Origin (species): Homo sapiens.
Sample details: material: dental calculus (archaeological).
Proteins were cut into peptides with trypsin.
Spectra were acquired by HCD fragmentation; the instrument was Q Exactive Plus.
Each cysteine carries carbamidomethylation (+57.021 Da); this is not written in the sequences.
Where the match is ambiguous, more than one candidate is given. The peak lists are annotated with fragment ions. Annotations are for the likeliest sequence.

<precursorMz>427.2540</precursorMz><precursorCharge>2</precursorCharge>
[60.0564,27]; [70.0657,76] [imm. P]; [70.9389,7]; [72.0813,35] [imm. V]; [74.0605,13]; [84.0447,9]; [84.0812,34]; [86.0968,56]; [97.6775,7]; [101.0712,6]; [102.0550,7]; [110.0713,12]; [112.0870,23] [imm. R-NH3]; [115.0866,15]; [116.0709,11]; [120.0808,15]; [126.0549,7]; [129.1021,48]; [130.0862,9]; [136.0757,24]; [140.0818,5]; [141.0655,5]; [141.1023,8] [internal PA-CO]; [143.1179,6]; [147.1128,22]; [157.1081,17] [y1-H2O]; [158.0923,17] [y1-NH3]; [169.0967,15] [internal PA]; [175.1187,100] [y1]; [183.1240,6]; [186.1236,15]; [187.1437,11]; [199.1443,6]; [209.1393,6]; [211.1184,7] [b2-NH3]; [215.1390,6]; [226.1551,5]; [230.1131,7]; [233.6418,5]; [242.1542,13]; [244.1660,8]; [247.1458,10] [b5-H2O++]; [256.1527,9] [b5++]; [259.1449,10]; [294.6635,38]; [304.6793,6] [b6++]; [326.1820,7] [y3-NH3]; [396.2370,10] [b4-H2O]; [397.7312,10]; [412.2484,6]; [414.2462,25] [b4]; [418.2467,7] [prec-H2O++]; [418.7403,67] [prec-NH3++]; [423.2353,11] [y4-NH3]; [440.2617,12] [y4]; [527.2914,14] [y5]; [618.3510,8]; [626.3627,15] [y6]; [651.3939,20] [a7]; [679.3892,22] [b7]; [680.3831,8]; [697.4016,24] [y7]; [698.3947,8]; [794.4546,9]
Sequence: RAVSPPAR
Assignment confidence: near certain, 99%
Modified residues: none
Precursor mass error: +0.5 ppm
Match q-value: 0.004
Protein match: Cysteine-rich secretory protein 3 (CRISP3, P54108)
Protein positions: 51-58
Measured neutral mass: 852.493 Da
Order not fixed by the main ion series: none